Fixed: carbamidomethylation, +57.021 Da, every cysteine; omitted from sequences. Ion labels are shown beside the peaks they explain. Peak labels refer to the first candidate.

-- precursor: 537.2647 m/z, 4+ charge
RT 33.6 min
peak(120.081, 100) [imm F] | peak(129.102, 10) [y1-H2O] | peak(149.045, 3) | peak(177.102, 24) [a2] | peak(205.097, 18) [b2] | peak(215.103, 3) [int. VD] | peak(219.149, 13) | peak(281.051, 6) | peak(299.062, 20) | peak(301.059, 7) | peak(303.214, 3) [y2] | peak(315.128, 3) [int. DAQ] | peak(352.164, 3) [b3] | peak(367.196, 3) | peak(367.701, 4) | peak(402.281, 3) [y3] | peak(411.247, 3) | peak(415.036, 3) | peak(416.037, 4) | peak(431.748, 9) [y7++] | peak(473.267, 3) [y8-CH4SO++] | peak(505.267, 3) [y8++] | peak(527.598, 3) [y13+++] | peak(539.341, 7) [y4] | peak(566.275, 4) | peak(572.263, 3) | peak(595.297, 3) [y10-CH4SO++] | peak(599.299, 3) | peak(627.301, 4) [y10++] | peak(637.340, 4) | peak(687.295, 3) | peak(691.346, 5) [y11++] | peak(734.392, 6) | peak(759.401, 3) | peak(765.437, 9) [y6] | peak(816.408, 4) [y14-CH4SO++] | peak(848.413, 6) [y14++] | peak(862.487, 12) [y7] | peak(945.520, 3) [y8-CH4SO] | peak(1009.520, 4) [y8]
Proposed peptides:
1. FGFVDAQKEDM[Oxidation]PPEHVRK - 99%
Molecular formula: C95H144N26O29S
Calculated mass: 2145.0313 Da
Intensity explained: 73%
Source protein: Pre-mRNA-processing-splicing factor 8 (PRPF8, Q6P2Q9)
Position in protein: 51-68
Observed mass: 2145.030 Da

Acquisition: The sample was prepared from Homo sapiens. The protease used was trypsin. The fragments were produced by HCD.